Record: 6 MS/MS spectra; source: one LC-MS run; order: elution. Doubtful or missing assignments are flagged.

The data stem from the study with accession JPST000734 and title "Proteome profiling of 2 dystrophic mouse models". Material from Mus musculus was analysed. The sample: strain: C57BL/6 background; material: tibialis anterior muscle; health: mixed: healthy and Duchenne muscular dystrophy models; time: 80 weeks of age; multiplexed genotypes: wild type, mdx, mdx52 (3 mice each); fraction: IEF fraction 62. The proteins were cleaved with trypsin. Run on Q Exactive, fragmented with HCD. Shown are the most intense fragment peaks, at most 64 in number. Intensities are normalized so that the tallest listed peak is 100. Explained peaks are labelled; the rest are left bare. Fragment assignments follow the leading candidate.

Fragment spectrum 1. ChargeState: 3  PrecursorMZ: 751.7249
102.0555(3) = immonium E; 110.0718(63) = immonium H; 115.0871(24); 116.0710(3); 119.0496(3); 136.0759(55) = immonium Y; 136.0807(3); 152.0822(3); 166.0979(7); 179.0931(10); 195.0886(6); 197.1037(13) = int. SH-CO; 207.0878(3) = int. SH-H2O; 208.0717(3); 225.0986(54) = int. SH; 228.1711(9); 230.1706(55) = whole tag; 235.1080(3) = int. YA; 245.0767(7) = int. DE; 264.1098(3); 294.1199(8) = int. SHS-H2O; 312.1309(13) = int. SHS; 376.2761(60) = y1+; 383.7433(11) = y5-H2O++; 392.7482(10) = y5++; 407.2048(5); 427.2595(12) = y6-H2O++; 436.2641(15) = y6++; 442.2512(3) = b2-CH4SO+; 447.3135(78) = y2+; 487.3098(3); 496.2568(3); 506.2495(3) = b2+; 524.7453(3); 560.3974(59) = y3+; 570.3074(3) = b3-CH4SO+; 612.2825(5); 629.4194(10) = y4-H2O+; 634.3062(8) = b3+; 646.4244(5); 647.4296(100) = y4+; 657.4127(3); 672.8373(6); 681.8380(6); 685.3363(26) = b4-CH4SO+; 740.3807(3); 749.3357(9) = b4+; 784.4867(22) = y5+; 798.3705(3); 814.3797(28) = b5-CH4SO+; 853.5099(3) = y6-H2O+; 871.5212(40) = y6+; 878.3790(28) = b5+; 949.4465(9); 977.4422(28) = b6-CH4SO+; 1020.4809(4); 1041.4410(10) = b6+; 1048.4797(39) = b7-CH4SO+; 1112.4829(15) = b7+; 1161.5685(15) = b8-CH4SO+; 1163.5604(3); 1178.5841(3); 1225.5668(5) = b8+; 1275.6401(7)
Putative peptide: [TMT6plex]-M[Oxidation]EQDEYALRSHSLAK[TMT6plex] selected as M+1, probability 90%
Chemical formula: C91[13C]8H160N24[15N]2O31S; Backbone bonds with an ion: 13 of 14; Order taken from the database: M1-E2

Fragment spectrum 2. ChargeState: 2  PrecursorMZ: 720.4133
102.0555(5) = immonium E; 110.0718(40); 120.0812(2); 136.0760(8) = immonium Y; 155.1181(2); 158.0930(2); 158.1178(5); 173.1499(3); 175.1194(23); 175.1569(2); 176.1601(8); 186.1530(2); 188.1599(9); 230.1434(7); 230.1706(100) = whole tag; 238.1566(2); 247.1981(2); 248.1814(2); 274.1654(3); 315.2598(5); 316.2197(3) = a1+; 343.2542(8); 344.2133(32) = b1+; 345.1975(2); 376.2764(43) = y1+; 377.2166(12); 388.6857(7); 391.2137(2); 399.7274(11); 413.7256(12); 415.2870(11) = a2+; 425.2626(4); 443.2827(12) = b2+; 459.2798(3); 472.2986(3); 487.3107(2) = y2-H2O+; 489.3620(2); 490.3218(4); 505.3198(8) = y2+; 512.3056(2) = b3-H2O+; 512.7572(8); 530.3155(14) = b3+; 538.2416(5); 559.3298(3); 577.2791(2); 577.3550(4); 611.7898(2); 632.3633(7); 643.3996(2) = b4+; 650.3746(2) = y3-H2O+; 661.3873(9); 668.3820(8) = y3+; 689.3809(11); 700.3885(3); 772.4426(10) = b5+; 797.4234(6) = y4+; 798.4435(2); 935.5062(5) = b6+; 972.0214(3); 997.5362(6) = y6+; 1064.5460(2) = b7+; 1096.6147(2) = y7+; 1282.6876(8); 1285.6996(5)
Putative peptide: [TMT6plex]-NVSLEYEK[TMT6plex], probability 99%
Chemical formula: C59[13C]8H108N12[15N]2O20; Precursor mass error: +3.3 ppm; Backbone bonds with an ion: 7 of 7; Order taken from the database: none

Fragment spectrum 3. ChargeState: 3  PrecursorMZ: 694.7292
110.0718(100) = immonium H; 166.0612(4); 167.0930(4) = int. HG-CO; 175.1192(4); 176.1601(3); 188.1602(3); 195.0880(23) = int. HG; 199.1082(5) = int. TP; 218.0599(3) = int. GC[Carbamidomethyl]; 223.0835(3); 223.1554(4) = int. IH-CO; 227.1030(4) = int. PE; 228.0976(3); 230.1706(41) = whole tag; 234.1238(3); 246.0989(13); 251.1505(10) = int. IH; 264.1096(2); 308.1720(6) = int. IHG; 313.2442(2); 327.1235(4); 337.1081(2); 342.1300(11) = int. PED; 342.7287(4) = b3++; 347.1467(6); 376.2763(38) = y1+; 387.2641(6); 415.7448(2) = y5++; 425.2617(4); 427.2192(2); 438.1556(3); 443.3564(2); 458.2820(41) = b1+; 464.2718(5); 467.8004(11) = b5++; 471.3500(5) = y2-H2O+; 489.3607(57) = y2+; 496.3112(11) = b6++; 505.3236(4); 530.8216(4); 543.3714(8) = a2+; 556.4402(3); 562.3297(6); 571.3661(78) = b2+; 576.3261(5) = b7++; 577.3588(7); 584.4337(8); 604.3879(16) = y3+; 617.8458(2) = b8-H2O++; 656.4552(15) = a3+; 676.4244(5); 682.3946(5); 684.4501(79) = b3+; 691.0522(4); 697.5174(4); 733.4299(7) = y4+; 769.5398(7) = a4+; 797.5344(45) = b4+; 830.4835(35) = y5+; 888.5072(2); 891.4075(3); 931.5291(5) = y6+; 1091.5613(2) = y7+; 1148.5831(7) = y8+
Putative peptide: [TMT6plex]-K[Succinyl]LIIHGC[Carbamidomethyl]TPEDIK[TMT6plex], probability 90%
Chemical formula: C87[13C]8H158N20[15N]2O27S; Precursor mass error: +2.9 ppm; Backbone bonds with an ion: 12 of 12; Order taken from the database: none

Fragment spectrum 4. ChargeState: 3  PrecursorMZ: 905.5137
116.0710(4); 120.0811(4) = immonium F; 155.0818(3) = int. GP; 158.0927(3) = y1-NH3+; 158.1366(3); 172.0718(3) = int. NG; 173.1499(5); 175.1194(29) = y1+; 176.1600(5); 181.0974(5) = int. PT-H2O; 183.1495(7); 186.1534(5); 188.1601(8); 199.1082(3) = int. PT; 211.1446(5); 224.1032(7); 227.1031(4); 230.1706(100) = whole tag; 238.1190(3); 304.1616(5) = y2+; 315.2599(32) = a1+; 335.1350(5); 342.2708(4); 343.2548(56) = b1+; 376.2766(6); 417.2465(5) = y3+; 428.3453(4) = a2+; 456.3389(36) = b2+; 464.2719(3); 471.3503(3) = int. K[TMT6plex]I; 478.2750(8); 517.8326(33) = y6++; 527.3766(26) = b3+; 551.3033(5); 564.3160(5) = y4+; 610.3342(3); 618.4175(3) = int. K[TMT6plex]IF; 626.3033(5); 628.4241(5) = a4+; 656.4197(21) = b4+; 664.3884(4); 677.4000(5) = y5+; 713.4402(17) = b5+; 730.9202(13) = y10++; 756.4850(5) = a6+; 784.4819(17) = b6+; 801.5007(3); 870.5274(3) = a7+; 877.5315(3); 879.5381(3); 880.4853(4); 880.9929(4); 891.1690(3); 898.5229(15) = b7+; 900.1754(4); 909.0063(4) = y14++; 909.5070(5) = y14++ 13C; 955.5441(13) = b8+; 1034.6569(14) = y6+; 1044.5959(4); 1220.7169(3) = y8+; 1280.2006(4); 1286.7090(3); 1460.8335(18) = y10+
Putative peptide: [TMT6plex]-IIAEGANGPTTPE[Methyl]ADK[TMT6plex]IFLER, probability 85%
Chemical formula: C116[13C]8H202N28[15N]2O37; Precursor mass error: +5.0 ppm; Backbone bonds with an ion: 16 of 20; Order taken from the database: P9-T11, P12-E13, A14-D15

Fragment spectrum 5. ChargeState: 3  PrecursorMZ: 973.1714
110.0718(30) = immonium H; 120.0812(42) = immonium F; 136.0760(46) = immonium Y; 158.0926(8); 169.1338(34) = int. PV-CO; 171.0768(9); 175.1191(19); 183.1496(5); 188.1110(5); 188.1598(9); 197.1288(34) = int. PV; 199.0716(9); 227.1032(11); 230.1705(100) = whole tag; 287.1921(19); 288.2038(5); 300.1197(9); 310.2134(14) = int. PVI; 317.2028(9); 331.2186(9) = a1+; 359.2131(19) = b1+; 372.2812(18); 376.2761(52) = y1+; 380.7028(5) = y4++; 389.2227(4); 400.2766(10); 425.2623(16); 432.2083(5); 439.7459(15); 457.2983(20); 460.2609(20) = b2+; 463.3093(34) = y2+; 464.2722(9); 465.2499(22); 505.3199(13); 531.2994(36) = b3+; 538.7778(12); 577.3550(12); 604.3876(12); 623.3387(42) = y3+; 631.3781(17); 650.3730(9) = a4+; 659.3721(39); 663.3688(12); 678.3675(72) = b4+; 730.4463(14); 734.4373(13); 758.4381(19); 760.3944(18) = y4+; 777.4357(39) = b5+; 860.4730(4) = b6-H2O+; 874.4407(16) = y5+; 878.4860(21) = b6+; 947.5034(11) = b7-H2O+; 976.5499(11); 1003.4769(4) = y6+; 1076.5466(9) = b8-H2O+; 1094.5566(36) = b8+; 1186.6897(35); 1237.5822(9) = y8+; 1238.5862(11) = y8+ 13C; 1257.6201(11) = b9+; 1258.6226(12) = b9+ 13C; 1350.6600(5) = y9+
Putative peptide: [TMT6plex]-ETAFVTSEYPVILSFENHC[Carbamidomethyl]SK[TMT6plex] selected as M+1, probability 99%
Chemical formula: C126[13C]8H204N28[15N]2O40S; Backbone bonds with an ion: 16 of 20; Order taken from the database: S7-E8, P10-I12, S14-F15

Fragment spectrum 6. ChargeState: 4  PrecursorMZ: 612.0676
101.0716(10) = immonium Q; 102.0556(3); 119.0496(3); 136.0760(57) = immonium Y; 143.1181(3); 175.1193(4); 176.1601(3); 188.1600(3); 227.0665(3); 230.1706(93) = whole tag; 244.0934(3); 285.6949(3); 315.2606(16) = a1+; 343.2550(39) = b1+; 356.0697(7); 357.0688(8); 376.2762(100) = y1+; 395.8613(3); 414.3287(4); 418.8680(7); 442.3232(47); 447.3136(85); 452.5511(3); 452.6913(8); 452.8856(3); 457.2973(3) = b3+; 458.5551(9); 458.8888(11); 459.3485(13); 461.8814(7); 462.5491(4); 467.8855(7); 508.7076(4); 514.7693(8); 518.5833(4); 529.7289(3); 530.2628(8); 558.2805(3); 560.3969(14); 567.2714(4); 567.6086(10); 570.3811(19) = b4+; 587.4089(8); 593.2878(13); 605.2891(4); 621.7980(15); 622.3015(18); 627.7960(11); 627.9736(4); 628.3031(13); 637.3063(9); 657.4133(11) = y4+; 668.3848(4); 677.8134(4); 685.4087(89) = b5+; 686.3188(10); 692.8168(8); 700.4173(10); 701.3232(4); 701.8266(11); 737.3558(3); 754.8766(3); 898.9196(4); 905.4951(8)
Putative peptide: [TMT6plex]-LGGLDYM[Oxidation]YSAQGNGGGPPSK[TMT6plex] selected as M+2, probability 60%